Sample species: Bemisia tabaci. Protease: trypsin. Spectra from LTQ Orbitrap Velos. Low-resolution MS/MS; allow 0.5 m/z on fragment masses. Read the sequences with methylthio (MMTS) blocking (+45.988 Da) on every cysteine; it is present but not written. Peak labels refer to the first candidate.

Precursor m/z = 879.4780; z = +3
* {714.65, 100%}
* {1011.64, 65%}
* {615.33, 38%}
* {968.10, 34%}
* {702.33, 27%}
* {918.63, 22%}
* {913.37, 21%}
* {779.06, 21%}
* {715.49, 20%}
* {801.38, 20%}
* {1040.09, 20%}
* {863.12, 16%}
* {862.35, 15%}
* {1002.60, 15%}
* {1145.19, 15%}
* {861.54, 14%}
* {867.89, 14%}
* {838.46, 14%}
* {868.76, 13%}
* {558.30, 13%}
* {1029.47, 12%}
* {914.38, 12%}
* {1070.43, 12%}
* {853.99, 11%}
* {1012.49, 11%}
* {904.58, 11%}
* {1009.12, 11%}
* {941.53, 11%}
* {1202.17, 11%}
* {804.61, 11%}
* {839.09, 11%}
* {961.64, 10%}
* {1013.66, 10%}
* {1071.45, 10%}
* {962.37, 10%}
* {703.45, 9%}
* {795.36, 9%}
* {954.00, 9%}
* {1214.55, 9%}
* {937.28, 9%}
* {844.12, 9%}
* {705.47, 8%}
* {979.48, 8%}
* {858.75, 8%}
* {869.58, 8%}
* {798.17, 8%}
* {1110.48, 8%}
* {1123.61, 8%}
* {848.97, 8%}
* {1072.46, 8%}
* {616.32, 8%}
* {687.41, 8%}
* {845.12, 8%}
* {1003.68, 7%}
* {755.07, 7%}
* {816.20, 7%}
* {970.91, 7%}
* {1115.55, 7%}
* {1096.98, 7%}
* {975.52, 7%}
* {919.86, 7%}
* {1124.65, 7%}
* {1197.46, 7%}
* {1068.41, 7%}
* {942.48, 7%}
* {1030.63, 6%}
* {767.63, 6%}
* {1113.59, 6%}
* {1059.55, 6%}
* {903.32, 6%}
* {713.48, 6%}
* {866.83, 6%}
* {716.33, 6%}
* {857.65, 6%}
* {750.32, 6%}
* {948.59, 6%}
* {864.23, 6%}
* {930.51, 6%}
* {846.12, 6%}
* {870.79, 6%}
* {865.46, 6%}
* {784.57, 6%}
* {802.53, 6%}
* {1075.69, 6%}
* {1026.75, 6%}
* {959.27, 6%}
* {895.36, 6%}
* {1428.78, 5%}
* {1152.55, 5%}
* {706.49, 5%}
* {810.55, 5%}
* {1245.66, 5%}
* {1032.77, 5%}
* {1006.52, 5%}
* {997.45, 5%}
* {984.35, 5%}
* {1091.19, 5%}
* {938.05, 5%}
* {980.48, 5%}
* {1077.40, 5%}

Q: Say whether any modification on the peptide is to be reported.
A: No, nothing to report.

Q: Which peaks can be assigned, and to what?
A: 558.30 is y5; 615.33 is y6 +G; 702.33 is y7 +S; 801.38 is y8 +V; 1029.47 is y10 +DI; 1214.55 is y12 +NA; 913.37 is b8; 1123.61 is b10 +PL; 804.61 is b14(2+); 918.63 is b16(2+) +DI; 968.10 is b17(2+) +V; 1011.64 is b18(2+) +S; 1040.09 is b19(2+) +G; 1145.19 is b21(2+) +PI; 1202.17 is b22(2+) +N; 1245.66 is b23(2+) +S; 895.36 is b8-18; 795.36 is b14-18(2+); 1002.60 is b18-18(2+); 862.35 is y16(2+) or b15(2+); 616.32 is y6+i; 703.45 is y7+i; 802.53 is y8+i; 1030.63 is y10+i; 1124.65 is b10+i

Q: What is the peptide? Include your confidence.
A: VTHSIEFVPLWLNADIVSGPINSK (secure, 99%)

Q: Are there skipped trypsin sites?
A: Missed cleavages: none.

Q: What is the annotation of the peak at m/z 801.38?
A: That's y8 at m/z 801.38, in other words the last 8 residues (VSGPINSK), charge 1+.